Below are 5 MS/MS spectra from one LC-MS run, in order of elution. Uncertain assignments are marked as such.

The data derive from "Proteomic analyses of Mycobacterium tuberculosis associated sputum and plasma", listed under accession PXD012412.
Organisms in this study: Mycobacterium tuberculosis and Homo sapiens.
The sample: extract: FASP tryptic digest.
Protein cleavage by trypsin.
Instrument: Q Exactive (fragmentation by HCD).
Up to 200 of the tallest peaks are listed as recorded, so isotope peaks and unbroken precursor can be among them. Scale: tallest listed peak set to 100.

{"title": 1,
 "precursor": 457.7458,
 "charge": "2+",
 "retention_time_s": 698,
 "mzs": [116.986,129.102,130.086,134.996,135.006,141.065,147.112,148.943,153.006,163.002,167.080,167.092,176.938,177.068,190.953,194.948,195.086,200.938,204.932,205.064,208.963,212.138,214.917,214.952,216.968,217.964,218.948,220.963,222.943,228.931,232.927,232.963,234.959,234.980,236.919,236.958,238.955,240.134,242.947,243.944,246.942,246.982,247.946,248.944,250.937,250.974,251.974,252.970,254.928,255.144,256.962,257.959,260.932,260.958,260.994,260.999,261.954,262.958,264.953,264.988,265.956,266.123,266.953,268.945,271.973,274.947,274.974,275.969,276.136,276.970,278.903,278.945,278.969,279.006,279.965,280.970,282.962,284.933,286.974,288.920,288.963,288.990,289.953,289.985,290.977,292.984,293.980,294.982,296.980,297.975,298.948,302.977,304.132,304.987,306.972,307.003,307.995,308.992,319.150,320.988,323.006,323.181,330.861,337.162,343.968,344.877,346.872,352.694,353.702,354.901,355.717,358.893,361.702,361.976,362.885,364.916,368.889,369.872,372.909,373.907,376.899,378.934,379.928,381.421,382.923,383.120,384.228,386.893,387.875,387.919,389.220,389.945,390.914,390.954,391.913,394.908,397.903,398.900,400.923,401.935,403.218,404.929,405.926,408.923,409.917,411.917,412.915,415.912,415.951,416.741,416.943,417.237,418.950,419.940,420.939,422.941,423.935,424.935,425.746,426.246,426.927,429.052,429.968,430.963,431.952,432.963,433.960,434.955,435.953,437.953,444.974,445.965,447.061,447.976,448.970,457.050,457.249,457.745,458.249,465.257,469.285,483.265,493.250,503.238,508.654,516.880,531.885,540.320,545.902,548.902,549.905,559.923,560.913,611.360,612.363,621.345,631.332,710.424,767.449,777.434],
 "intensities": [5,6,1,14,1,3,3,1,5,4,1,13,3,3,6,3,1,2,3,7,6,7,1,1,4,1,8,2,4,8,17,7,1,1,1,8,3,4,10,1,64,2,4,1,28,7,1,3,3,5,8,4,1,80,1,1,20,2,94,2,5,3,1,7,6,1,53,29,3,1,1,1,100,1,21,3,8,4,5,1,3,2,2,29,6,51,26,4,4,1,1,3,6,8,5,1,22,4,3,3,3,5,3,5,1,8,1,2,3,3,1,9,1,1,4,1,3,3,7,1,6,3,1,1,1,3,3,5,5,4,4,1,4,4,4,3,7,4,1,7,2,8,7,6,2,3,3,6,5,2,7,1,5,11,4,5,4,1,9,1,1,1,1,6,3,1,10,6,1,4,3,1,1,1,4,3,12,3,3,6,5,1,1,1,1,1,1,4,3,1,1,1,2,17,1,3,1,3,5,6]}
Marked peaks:
147.112	y1 +K
469.285	y3 +H[Carbamidomethyl]K
540.320	y4 +A
611.360	y5 +A
710.424	y6 +V
355.717	y6++
767.449	y7 +G
384.228	y7++
205.064	b2 +M[Oxidation]G
304.132	b3 +V
129.102	y1-H2O
130.086	y1-NH3
141.065	b2-CH4SO
240.134	b3-CH4SO
177.068	a2
276.136	a3
425.746	precursor-CH4SO++
457.745	precursor++
426.246	precursor-CH4SO++ 13C
458.249	precursor++ 13C
612.363	y5 13C
Candidate peptides: {"M[Oxidation]GVAAH[Carbamidomethyl]KK": 0.35}
Observed mass: 913.477 Da

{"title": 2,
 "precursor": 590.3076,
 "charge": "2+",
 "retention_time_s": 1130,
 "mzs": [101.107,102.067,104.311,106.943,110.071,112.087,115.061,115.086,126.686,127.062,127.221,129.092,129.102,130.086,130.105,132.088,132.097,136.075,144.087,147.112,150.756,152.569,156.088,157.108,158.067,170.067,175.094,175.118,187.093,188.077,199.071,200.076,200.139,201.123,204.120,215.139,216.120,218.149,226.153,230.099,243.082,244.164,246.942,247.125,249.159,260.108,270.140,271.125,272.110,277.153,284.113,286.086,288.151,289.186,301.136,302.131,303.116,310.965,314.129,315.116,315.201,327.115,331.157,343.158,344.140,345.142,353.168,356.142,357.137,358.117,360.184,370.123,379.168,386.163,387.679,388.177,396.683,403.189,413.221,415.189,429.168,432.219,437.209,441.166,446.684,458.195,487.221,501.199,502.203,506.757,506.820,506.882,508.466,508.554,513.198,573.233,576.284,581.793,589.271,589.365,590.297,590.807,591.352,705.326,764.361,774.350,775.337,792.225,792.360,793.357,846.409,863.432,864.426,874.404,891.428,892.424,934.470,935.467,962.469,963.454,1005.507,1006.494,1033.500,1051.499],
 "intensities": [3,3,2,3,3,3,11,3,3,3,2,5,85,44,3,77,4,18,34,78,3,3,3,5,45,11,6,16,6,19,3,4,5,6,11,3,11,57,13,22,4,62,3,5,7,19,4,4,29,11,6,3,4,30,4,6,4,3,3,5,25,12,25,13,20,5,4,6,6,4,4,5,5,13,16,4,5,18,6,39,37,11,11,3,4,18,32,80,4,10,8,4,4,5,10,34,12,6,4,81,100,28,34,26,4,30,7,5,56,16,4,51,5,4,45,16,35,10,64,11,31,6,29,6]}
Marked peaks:
147.112	y1 +K
218.149	y2 +A
289.186	y3 +A
413.221	b3 +RQQ
576.284	b4 +Y
705.326	b5 +E
353.168	b5++
792.360	b6 +S
396.683	b6++
891.428	b7 +V
962.469	b8 +A
1033.500	b9 +A
129.102	y1-H2O
130.086	y1-NH3
200.139	y2-H2O
201.123	y2-NH3
774.350	b6-H2O
775.337	b6-NH3
387.679	b6-H2O++
874.404	b7-NH3
437.209	b7-H2O++
764.361	a6
863.432	a7
934.470	a8
1005.507	a9
581.793	precursor-NH3++
101.107	K immonium
112.087	R-NH3 immonium
136.075	Y immonium
130.105	y1-H2O 13C
793.357	b6 13C
892.424	b7 13C
935.467	a8 13C
Candidate peptides: {"RQQYESVAAK": 0.99}
Molecular formula: C50H82N16O17 | Calculated monoisotopic mass: 1178.6044 Da | Species: Homo sapiens | Observed mass: 1178.601 Da | Residues the ladder does not order: R1-Q3

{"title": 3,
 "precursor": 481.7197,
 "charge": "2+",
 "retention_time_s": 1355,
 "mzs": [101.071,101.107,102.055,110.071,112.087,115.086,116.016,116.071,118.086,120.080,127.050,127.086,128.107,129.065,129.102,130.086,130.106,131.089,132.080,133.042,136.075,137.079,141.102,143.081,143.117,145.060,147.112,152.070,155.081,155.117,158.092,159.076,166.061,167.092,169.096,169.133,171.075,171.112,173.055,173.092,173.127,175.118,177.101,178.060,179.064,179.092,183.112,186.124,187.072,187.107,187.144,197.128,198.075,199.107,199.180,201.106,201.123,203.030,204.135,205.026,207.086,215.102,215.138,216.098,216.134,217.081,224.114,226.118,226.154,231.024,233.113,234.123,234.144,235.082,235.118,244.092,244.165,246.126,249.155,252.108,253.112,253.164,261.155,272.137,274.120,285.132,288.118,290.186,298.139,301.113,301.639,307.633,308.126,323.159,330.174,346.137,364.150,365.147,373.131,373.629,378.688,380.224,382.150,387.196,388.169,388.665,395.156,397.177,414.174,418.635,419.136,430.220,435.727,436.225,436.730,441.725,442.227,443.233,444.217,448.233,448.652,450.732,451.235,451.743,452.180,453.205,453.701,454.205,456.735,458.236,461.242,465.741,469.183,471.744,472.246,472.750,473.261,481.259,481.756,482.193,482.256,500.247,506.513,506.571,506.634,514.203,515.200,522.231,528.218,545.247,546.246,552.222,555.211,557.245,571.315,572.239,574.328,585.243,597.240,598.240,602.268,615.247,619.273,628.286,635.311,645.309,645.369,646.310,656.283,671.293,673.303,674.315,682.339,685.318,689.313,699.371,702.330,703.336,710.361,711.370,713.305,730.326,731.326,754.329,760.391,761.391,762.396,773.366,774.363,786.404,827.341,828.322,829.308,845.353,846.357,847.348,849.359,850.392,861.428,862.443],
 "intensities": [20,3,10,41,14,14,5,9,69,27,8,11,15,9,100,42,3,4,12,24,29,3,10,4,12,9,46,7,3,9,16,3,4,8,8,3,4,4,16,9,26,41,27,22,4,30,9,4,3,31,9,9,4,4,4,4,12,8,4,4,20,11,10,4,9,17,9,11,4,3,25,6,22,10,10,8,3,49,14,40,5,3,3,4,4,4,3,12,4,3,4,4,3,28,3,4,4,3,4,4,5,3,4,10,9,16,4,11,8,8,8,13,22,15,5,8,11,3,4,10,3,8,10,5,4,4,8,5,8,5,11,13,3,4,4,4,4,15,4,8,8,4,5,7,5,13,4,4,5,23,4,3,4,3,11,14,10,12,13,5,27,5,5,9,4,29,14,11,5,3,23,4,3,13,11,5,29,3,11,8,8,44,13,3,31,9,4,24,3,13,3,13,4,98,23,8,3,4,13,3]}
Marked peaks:
118.086	y1 +V
233.113	y2 +D
689.313	y7
274.120	b2 +C[Carbamidomethyl]L
430.220	b3 +R
545.247	b4 +D
602.268	b5 +G
301.639	b5++
673.303	b6 +A
730.326	b7 +G
845.353	b8 +D
215.102	y2-H2O
528.218	b4-NH3
585.243	b5-NH3
656.283	b6-NH3
713.305	b7-NH3
827.341	b8-H2O
828.322	b8-NH3
414.174	b8-H2O++
133.042	a1
246.126	a2
645.309	a6
702.330	a7
244.092	internal DGA
301.113	internal DGAG
112.087	R-NH3 immonium
546.246	b4 13C
646.310	a6 13C
703.336	a7 13C
731.326	b7 13C
846.357	b8 13C
Candidate peptides: {"C[Carbamidomethyl]LRDGAGDV": 0.99}
Molecular formula: C37H63N13O15S | Calculated monoisotopic mass: 961.4287 Da | Species: Homo sapiens | Observed mass: 961.425 Da | Residues the ladder does not order: C1-L2

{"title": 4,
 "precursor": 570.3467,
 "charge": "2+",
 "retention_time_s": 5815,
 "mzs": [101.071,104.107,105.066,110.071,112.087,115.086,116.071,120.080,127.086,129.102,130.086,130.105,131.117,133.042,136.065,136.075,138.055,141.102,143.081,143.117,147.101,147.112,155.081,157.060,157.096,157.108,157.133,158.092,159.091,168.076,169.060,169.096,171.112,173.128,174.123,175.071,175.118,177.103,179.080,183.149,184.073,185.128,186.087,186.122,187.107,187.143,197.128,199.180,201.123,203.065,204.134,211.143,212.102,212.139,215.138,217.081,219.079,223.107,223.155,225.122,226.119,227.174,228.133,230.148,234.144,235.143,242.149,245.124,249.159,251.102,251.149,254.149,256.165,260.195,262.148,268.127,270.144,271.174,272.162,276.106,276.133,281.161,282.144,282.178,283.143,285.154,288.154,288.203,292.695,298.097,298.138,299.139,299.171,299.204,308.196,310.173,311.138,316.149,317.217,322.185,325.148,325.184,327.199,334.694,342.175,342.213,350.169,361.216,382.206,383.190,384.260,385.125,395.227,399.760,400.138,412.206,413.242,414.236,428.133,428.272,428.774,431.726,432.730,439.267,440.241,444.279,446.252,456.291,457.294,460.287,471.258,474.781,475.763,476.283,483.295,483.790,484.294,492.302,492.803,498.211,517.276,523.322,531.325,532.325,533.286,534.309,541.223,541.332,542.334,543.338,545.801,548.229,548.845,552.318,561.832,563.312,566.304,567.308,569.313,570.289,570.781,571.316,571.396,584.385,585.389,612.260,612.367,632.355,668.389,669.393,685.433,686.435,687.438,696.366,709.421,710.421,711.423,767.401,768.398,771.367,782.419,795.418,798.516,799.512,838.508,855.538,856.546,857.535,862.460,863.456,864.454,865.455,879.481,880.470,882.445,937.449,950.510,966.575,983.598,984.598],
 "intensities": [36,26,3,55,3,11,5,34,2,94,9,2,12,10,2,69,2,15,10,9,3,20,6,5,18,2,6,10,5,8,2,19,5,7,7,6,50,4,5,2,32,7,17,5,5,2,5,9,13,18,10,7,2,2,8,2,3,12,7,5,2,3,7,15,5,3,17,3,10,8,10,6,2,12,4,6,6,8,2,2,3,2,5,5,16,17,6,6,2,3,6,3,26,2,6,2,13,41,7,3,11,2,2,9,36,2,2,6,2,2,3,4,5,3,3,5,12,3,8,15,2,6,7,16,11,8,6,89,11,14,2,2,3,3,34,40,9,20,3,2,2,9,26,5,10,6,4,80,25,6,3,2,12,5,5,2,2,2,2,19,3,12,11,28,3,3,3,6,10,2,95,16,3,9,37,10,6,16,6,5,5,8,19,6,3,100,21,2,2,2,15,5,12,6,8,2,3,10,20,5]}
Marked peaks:
175.118	y1 +R
685.433	y6
798.516	y7 +L
399.760	y7++
855.538	y8 +G
428.272	y8++
285.154	b2 +[Carbamyl]-QL
342.175	b3 +G
483.295	b9++
157.108	y1-H2O
158.092	y1-NH3
838.508	y8-NH3
268.127	b2-NH3
325.148	b3-NH3
474.781	b9-NH3++
561.832	precursor-NH3++
270.144	internal PTA
101.071	Q immonium
112.087	R-NH3 immonium
428.774	y8++ 13C
686.435	y6 13C
687.438	y6 13C2
799.512	y7 13C
856.546	y8 13C
Candidate peptides: {"[Carbamyl]-QLGLPTALKR": 0.70}
Observed mass: 1138.679 Da

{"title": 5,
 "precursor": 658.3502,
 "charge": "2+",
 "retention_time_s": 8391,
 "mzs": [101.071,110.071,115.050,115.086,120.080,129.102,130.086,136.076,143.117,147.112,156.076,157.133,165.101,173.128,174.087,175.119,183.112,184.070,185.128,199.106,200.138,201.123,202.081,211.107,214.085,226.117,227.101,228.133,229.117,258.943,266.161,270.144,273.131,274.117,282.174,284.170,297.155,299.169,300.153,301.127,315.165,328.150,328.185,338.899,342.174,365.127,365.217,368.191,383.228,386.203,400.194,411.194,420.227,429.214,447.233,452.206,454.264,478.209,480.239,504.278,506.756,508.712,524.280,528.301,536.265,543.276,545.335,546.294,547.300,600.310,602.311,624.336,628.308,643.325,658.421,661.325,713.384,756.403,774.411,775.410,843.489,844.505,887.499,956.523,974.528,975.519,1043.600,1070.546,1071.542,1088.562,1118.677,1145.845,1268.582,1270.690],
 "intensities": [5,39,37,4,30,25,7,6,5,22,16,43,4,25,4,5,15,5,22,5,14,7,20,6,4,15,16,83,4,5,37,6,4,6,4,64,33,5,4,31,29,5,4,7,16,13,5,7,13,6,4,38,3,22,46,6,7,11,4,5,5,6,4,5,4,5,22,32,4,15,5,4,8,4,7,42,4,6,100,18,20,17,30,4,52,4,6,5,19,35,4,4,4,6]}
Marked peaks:
147.112	y1 +K
284.170	y2 +H
447.233	y3 +Y
546.294	y4 +V
661.325	y5 +D
774.411	y6 +I
887.499	y7 +I
974.528	y8 +S
1088.562	y9 +N
115.050	b1 +[Carbamyl]-A
228.133	b2 +L
342.174	b3 +N
429.214	b4 +S
129.102	y1-H2O
130.086	y1-NH3
266.161	y2-H2O
643.325	y5-H2O
756.403	y6-H2O
956.523	y8-H2O
1070.546	y9-H2O
1071.542	y9-NH3
536.265	y9-NH3++
411.194	b4-H2O
524.280	b5-H2O
200.138	a2
173.128	internal SI-CO
174.087	internal NS-CO
183.112	internal SI-H2O
184.070	internal NS-H2O
201.123	internal SI
202.081	internal NS
229.117	internal ID
273.131	internal YH-CO
297.155	internal LNS-H2O
301.127	internal YH
315.165	internal LNS
328.185	internal IDV
400.194	internal VYH
110.071	H immonium
136.076	Y immonium
547.300	y4 13C
775.410	y6 13C
Candidate peptides: {"[Carbamyl]-ALNSIIDVYHK": 0.90}
Molecular formula: C59H94N16O18 | Calculated monoisotopic mass: 1314.6932 Da | Species: Homo sapiens | Observed mass: 1314.686 Da | Residues the ladder does not order: none